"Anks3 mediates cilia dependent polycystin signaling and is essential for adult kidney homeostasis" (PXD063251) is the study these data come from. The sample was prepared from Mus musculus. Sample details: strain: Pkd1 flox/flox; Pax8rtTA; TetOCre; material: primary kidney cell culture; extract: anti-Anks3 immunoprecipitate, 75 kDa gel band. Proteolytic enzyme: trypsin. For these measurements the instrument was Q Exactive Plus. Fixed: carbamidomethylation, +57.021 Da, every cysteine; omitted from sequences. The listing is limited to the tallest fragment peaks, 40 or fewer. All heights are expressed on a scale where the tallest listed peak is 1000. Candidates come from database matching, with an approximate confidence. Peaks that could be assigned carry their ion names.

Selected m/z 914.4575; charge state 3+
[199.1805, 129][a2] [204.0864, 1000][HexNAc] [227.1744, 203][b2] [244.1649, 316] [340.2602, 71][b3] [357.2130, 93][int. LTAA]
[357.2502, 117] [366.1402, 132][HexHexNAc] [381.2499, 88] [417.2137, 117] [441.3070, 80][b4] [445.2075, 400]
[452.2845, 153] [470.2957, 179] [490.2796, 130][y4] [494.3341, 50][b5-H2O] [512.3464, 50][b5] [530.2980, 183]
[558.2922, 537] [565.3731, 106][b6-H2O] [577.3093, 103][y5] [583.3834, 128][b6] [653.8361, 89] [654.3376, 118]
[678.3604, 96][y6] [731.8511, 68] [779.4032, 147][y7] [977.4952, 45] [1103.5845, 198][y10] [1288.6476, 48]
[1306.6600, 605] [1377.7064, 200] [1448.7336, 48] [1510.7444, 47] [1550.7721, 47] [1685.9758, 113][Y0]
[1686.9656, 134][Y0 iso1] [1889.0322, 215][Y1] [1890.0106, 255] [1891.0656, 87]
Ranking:
* LLLTAAPNLTTSPAFR plus an N-glycan near 1054 Da; its composition is open, taking the precursor as the M+1 isotope peak	highly likely, 90%
Neutral mass: 2740.351 Da